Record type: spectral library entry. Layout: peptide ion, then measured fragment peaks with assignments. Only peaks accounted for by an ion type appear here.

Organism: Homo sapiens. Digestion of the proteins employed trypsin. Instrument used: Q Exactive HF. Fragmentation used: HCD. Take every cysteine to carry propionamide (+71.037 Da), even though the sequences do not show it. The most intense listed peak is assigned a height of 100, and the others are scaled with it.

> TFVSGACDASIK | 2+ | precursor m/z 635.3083
120.080 49.44 = imm. F
129.102 19.26 = y1-18
130.085 9.01 = y1-17
147.112 16.24 = y1
183.112 9.29 = int SI-18
187.107 8.31 = int VS
201.123 5.32 = int SI
221.127 100.00 = a2
249.122 62.16 = b2
347.227 5.47 = y3
348.190 4.81 = b3
418.263 7.20 = y4
707.331 7.32 = y6
778.376 4.62 = y7
835.395 19.41 = y8
922.425 45.68 = y9
1021.497 27.88 = y10
Conf.: 99%

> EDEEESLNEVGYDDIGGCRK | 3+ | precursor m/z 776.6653
217.080 25.52 = a2
227.064 39.52 = b2-18
241.079 33.58 = int EE-18
244.091 24.97 = int NE
245.075 29.41 = b2
259.091 30.25 = int EE
356.105 29.99 = b3-18
577.761 46.88 = y10^2+
591.298 39.58 = y5
627.300 24.80 = y11^2+
691.812 20.82 = y12^2+
704.385 31.86 = y6
748.834 41.15 = y13^2+
805.377 19.29 = y14^2+
819.410 35.17 = y7
848.893 41.57 = y15^2+
913.411 24.11 = y16^2+
934.432 21.49 = y8
1154.517 100.00 = y10
1253.574 28.42 = y11
Conf.: 90%

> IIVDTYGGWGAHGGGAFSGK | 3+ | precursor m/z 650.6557
136.075 26.69 = imm. Y
147.112 12.51 = y1
199.180 100.00 = a2
204.133 16.05 = y2
215.102 8.28 = int VD
227.174 55.99 = b2
291.166 19.34 = y3
298.137 7.94 = int VDT-18
316.148 11.72 = int VDT
438.232 10.06 = y4
566.265 11.80 = y12^2+
623.291 29.15 = y14^2+
680.335 35.25 = y8
704.820 21.00 = y15^2+
705.319 24.39 = y15^2+ isotope
755.341 19.24 = y16^2+
755.844 21.03 = y16^2+ isotope
812.855 22.27 = y17^2+
817.392 27.40 = y9
862.389 21.36 = y18^2+
862.891 28.35 = y18^2+ isotope
945.452 34.24 = y11
1131.532 9.98 = y12
1188.536 11.02 = y13
1245.571 30.11 = y14
Conf.: 99%

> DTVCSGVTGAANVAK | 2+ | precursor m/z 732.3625
129.102 66.88 = y1-18
130.086 14.72 = y1-17
147.112 29.88 = y1
189.088 15.83 = a2
199.071 33.03 = b2-18
201.124 12.82 = y2-17
217.081 58.14 = b2
218.149 32.90 = y2
262.086 11.62 = int CS
298.140 79.21 = b3-18
418.174 13.78 = int VCSG
630.356 47.68 = y7
830.471 14.39 = y9
887.489 66.05 = y10
974.526 100.00 = y11
1148.577 59.92 = y12
Conf.: 99%

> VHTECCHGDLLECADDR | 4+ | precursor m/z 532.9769
175.118 57.76 = y1
209.139 11.04 = a2
237.133 70.61 = b2
273.117 7.35 = y2-17
290.144 95.41 = y2
325.630 11.08 = y5^2+
338.183 7.17 = b3
405.170 55.91 = y3
476.207 81.20 = y4
553.708 51.81 = b9-18^2+
562.713 100.00 = b9^2+
610.249 24.19 = b10-18^2+
619.254 75.98 = b10^2+
650.252 84.52 = y5
675.796 17.85 = b11^2+
740.316 13.85 = b12^2+
761.284 21.29 = y6-18
779.293 29.93 = y6
Conf.: 99%

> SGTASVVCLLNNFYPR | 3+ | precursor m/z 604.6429
136.076 14.50 = imm. Y
175.118 19.06 = y1
228.097 13.07 = b3-18
246.108 11.00 = b3
255.144 14.47 = y2-17
272.170 47.36 = y2
299.135 14.90 = b4-18
435.234 35.11 = y3
485.235 16.77 = b6-18
582.302 31.62 = y4
584.305 17.69 = b7-18
696.343 33.76 = y5
758.340 12.62 = b8-18
793.360 20.68 = y6-17
810.387 100.00 = y6
906.449 15.78 = y7-17
923.468 49.66 = y7
1036.557 14.66 = y8
Conf.: 99%